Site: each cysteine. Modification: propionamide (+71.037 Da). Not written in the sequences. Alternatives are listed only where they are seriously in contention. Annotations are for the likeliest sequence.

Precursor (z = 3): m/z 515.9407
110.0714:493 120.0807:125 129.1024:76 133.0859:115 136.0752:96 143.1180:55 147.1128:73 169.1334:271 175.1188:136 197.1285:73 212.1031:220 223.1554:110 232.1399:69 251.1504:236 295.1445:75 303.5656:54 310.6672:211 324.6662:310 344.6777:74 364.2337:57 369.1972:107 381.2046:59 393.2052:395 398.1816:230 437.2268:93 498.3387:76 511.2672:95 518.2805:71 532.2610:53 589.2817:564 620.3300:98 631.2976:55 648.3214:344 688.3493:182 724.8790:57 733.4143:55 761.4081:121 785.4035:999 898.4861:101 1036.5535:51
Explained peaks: no ion series assigned
Suggested sequence: unassigned
Observed mass: 1544.800 Da

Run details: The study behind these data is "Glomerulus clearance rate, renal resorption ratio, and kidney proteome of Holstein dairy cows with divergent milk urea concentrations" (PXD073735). Material from Bos taurus was analysed. Recorded for this sample: strain: German Holstein; material: kidney cortex and medulla; medium: total mixed ration, 15% crude protein. Protein digestion was performed with trypsin. MS/MS acquired on Q Exactive HF.